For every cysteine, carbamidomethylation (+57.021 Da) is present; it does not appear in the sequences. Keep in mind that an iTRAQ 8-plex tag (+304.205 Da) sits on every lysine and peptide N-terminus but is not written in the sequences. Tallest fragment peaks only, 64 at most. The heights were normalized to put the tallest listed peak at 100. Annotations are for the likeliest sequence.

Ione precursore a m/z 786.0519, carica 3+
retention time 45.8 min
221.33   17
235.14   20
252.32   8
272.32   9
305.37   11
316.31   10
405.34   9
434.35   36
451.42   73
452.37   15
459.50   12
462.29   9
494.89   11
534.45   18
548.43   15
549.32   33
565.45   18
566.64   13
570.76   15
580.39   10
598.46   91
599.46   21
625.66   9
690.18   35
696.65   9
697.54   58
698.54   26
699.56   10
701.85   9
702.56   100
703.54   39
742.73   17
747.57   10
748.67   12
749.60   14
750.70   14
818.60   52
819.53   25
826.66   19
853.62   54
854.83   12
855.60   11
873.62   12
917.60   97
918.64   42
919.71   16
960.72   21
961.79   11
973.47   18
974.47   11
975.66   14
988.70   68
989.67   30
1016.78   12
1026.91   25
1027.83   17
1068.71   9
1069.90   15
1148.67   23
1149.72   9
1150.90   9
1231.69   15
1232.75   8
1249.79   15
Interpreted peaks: y1 = 451.42, y4 = 873.62, y5 = 960.72, b1 = 434.35, b2 = 549.32, b4 = 747.57, b5 = 818.60, b6 = 917.60, b7 = 988.70, b7++ = 494.89, b8 = 1148.67, b9 = 1249.79, b9++ = 625.66, b11++ = 742.73, b9-H2O = 1231.69, b10-H2O++ = 690.18, y1 M+1 = 452.37, b5 M+1 = 819.53, b6 M+1 = 918.64, y5 M+1 = 961.79, b7 M+1 = 989.67, b8 M+1 = 1149.72, b9-H2O M+1 = 1232.75
Sequence: EDPTAVACTFSCVM[Dioxidation]K 85%
Modifications: dioxidation on M14; Monoisotopic mass: 2355.1370 Da; Backbone bonds with an ion: 11 of 14; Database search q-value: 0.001; Observed mass: 2355.134 Da

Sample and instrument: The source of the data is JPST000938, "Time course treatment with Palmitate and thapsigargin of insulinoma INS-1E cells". Taxon: Rattus rattus. Sample details: material: INS-1E insulinoma cells; strain: INS-1E. Peptides were generated by digestion with trypsin. Acquisition details: instrument LTQ Orbitrap Velos, fragmentation CID. Fragment masses are of low resolution, good to about 0.5 m/z.